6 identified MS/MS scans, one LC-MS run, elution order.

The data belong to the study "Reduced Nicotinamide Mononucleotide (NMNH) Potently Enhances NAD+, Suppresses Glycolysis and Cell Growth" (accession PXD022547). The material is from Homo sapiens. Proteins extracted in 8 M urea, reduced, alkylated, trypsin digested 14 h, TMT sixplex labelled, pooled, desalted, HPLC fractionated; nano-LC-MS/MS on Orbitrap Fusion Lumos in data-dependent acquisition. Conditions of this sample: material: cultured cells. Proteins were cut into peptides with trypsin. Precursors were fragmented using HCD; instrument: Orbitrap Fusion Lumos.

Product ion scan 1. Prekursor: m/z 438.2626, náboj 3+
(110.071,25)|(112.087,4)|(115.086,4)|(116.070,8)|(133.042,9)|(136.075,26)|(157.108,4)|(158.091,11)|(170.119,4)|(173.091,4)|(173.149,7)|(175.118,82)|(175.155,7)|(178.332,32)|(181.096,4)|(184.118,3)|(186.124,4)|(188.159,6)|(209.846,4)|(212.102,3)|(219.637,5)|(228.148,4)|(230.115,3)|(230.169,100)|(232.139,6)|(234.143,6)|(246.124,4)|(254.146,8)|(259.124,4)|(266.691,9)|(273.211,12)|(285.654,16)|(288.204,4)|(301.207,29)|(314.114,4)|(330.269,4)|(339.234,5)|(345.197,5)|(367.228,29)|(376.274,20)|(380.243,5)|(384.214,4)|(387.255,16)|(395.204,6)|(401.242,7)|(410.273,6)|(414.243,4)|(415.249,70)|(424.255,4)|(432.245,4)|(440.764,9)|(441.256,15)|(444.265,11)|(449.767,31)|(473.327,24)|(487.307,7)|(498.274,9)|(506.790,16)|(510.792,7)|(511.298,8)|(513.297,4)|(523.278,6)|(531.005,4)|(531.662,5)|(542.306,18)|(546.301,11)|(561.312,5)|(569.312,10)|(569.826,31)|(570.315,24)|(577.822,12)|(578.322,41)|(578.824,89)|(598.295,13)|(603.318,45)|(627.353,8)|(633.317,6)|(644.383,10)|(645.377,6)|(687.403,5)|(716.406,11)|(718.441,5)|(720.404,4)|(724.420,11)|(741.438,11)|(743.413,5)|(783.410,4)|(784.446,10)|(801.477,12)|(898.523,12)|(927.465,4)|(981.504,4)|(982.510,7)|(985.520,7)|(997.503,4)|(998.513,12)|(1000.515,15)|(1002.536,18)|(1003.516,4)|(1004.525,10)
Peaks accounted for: y1 = 175.118 | y5 = 801.477 | y5++ = 401.242 | y6 = 898.523 | y6++ = 449.767 | y7++ = 506.790 | b1 = 301.207 | b2 = 415.249 | y1-H2O = 157.108 | y1-NH3 = 158.091 | y4-NH3 = 687.403 | y5-NH3 = 784.446 | y6-H2O++ = 440.764 | y6-NH3++ = 441.256 | y7-NH3++ = 498.274 | a1 = 273.211 | a2 = 387.255 | internal PPGK[+229.1629]D = 724.420 | R-NH3 immonium = 112.087 | whole tag = 230.169
Proposed peptide: [+229.1629]-ANPPGK[+229.1629]DR
Match probability: 90%
PTMs: a TMT 6/10/11-plex tag on the N-terminus and a TMT 6/10/11-plex tag on K6; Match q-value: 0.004; Source protein: Spectrin beta chain, non-erythrocytic 2 (SPTBN2, O15020); Residues: 921-928; Order taken from the database: P4-D7

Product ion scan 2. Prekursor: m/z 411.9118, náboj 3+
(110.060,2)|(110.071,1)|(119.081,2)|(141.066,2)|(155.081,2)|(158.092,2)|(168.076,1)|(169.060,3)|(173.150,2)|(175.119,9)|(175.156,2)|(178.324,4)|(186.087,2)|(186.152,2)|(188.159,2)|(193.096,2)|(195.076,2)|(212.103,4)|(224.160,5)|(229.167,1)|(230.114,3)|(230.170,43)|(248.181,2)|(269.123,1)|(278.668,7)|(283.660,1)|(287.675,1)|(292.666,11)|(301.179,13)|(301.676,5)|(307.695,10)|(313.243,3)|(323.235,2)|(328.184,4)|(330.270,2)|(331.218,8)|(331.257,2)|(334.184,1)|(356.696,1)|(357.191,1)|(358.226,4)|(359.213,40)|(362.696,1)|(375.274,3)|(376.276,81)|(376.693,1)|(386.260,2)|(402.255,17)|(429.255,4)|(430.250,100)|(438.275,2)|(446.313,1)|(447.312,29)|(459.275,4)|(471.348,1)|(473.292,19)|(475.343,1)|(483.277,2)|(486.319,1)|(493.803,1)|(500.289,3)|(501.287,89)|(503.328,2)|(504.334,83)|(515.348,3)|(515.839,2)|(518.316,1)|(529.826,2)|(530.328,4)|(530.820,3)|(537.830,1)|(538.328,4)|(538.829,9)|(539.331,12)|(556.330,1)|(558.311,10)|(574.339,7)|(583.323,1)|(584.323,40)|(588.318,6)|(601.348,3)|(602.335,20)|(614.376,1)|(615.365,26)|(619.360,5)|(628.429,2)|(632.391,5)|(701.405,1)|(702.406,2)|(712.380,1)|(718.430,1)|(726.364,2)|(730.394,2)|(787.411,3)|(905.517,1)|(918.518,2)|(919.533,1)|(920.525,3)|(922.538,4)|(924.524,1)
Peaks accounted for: y1 = 376.276 | y2 = 447.312 | y2++ = 224.160 | y3 = 504.334 | y4 = 632.391 | b1 = 359.213 | b2 = 430.250 | b3 = 501.287 | b4 = 602.335 | b5 = 730.394 | b6 = 787.411 | y4-NH3 = 615.365 | y7-H2O++ = 429.255 | b3-H2O = 483.277 | b4-H2O = 584.323 | b5-H2O = 712.380 | a1 = 331.218 | a2 = 402.255 | a3 = 473.292 | a4 = 574.339 | internal QG-CO = 158.092 | internal QG = 186.087 | internal TQ-H2O = 212.103 | internal TQ = 230.114 | whole tag = 230.170
Proposed peptide: [+229.1629]-EAATQGAK[+229.1629]
Match probability: 99%
PTMs: a TMT 6/10/11-plex tag on the N-terminus and a TMT 6/10/11-plex tag on K8; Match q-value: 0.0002; Source protein: Omega-amidase NIT2 (NIT2, Q9NQR4); Residues: 30-37; Order taken from the database: none

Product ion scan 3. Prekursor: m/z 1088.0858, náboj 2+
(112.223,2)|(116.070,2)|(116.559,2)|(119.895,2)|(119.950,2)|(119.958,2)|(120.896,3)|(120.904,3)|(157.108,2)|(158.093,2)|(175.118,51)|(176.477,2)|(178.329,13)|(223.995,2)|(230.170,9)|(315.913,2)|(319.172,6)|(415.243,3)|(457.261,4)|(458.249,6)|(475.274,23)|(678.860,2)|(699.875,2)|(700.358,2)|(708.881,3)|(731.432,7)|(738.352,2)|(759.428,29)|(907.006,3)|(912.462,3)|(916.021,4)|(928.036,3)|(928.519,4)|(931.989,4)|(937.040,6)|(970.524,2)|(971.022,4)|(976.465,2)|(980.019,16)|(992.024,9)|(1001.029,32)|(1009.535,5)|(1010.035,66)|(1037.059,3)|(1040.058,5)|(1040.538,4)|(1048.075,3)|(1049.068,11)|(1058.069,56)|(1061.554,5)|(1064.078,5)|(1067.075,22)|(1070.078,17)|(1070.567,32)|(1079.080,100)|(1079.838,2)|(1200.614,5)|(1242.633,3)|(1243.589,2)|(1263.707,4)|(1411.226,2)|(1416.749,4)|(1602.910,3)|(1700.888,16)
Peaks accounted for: y1 = 175.118 | y4 = 475.274 | y8 = 912.462 | y13 = 1416.749 | y13++ = 708.881 | y15++ = 937.040 | b4 = 759.428 | b9 = 1263.707 | b13 = 1700.888 | b16++ = 1001.029 | y1-H2O = 157.108 | y1-NH3 = 158.093 | y4-H2O = 457.261 | y4-NH3 = 458.249 | y13-H2O++ = 699.875 | y13-NH3++ = 700.358 | y15-H2O++ = 928.036 | y15-NH3++ = 928.519 | b16-H2O++ = 992.024 | a4 = 731.432 | precursor-H2O++ = 1079.080 | whole tag = 230.170
Proposed peptide: [+42.0106]-MEVK[+229.1629]PPPGRPQPDSGRR
Match probability: 90%
PTMs: acetylation on the N-terminus and a TMT 6/10/11-plex tag on K4; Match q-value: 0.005; Source protein: Heterogeneous nuclear ribonucleoprotein A3 (HNRNPA3, P51991); Residues: 1-17; Order taken from the database: M1-E2, V3-K4, P5-R9, P10-D13, S14-R16

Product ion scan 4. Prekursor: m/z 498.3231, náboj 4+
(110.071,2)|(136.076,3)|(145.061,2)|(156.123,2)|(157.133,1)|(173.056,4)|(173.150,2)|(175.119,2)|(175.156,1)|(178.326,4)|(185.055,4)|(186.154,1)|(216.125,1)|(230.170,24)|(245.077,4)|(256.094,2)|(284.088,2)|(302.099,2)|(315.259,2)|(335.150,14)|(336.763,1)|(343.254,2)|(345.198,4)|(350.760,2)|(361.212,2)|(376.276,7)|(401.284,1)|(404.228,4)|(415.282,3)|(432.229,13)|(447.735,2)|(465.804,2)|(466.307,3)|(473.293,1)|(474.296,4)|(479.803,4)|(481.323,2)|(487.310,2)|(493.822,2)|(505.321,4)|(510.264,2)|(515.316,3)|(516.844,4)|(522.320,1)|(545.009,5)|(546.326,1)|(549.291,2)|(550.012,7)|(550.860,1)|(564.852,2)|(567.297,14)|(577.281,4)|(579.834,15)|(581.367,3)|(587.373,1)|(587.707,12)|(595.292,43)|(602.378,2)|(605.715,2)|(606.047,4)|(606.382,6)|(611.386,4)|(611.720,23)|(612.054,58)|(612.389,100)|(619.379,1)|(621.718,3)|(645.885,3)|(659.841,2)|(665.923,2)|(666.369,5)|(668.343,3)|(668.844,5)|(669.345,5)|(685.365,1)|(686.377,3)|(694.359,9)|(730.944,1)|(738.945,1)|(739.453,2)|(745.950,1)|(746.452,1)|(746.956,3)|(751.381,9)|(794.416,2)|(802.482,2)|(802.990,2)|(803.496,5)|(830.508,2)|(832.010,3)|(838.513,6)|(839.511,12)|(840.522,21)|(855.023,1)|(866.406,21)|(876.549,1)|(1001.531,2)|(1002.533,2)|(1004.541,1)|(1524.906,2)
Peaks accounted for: y1 = 376.276 | y2 = 505.321 | y4++ = 481.323 | y5++ = 516.844 | y6++ = 581.367 | y7++ = 645.885 | y8+++ = 550.012 | b1 = 343.254 | b2++ = 350.760 | b3++ = 415.282 | b4++ = 479.803 | b5++ = 515.316 | b6++ = 564.852 | y2-H2O = 487.310 | a1 = 315.259 | precursor-H2O++++ = 493.822 | whole tag = 230.170
Proposed peptide: [+229.1629]-IK[+229.1629]EEAVK[+229.1629]EK[+229.1629]
Match probability: 90%
PTMs: a TMT 6/10/11-plex tag on the N-terminus, a TMT 6/10/11-plex tag on K2, a TMT 6/10/11-plex tag on K7 and a TMT 6/10/11-plex tag on K9; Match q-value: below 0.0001; Source protein: Ribosomal L1 domain-containing protein 1 (RSL1D1, O76021); Residues: 434-442; Order taken from the database: none

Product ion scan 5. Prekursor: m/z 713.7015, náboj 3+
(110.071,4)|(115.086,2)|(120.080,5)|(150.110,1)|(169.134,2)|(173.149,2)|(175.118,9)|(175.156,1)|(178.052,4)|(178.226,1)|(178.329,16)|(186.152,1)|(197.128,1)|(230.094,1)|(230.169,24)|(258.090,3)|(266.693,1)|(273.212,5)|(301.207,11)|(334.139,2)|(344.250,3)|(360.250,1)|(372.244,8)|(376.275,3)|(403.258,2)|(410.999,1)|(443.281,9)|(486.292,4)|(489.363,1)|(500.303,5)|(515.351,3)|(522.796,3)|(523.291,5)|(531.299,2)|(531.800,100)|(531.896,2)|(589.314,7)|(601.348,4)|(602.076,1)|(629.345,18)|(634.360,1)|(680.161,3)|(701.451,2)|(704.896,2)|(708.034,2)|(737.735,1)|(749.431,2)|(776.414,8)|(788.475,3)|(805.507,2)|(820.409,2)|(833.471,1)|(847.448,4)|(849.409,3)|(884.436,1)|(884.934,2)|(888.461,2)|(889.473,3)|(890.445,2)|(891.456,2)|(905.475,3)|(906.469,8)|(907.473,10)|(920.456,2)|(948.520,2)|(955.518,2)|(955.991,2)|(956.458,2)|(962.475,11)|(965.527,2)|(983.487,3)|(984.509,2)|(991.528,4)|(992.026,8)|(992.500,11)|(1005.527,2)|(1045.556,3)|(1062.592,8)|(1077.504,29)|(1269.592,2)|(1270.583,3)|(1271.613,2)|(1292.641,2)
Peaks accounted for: y1 = 175.118 | y2++ = 266.693 | y5 = 805.507 | y5++ = 403.258 | y7 = 1062.592 | y7++ = 531.800 | y8++ = 589.314 | y9 = 1292.641 | y14++ = 884.436 | b1 = 301.207 | b2 = 372.244 | b3 = 443.281 | b4 = 500.303 | b5 = 629.345 | b6 = 776.414 | b7 = 847.448 | b8 = 962.475 | b9 = 1077.504 | y2-NH3 = 515.351 | y4-NH3 = 701.451 | y5-NH3 = 788.475 | y6-NH3 = 948.520 | y7-NH3 = 1045.556 | y7-H2O++ = 522.796 | y7-NH3++ = 523.291 | a1 = 273.212 | a2 = 344.250 | a5 = 601.348 | internal PC[+57.0215]-CO = 230.094 | internal PC[+57.0215] = 258.090 | internal GEF = 334.139 | F immonium = 120.080 | whole tag = 230.169 | y14++ iso1 = 884.934
Proposed peptide: [+229.1629]-AAAGEFADDPC[+57.0215]SSVK[+229.1629]R
Match probability: 99%
PTMs: a TMT 6/10/11-plex tag on the N-terminus, carbamidomethylation on C11 and a TMT 6/10/11-plex tag on K15; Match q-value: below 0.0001; Source protein: Catenin alpha-1 (CTNNA1, P35221); Residues: 106-121; Order taken from the database: P10-C11, S12-V14

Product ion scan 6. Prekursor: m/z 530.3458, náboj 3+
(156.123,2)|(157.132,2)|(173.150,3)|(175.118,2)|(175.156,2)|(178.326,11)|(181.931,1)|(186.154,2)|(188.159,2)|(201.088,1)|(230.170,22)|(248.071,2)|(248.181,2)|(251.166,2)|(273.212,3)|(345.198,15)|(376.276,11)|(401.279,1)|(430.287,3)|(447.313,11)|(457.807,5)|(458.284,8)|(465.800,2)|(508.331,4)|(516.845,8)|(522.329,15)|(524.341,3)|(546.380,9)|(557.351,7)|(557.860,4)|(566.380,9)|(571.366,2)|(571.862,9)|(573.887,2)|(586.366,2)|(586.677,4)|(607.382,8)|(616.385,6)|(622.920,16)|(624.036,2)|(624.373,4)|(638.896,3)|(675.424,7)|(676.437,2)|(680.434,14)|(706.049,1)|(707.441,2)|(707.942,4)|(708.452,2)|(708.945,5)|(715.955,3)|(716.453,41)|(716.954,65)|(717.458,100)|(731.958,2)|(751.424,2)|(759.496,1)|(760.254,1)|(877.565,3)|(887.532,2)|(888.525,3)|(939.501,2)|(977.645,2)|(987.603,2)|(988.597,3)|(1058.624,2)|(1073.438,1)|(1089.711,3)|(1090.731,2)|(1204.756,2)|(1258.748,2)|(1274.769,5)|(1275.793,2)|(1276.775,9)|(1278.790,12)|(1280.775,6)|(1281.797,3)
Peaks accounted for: y1 = 376.276 | y2 = 447.313 | y3 = 546.380 | y4 = 675.424 | y5++ = 516.845 | y6++ = 566.380 | y7++ = 622.920 | b1 = 345.198 | b2 = 458.284 | b3 = 557.351 | b4++ = 457.807 | b5++ = 522.329 | b6++ = 571.862 | b7++ = 607.382 | y5-NH3++ = 508.331 | y6-NH3++ = 557.860 | a2 = 430.287 | precursor-H2O+++ = 524.341 | whole tag = 230.170
Proposed peptide: [+229.1629]-DIVK[+229.1629]EVAK[+229.1629]
Match probability: 99%
PTMs: a TMT 6/10/11-plex tag on the N-terminus, a TMT 6/10/11-plex tag on K4 and a TMT 6/10/11-plex tag on K8; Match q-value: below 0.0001; Source protein: Proteasome subunit alpha type-3 (PSMA3, P25788); Residues: 189-196; Order taken from the database: none